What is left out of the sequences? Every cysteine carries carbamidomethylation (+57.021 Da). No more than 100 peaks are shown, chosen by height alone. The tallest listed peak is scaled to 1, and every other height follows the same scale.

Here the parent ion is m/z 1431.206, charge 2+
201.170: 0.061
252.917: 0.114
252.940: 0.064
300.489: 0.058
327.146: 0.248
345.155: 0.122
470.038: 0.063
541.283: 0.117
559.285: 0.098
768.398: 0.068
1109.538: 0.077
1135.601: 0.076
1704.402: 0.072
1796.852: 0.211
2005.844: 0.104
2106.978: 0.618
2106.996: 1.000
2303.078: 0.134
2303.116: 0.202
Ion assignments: 1109.538 = y10, 1796.852 = y17, 2106.996 = y21, 2303.116 = y23 +PV, 345.155 = b3 +ASW, 559.285 = b5 +IT, 327.146 = b3-H2O
Proposed sequence: ASWITPVPGGVGPMTVAMLMMNTVDSAK
How sure: 60%
Competing matches: none
Precursor neutral mass: 2860.397 Da

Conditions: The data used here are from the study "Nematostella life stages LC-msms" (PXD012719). This sample is of Nematostella vectensis origin. Proteins were subjected to digestion with trypsin. Acquisition was done on Q Exactive. The software merged each recognised isotope cluster into one peak at charge 1.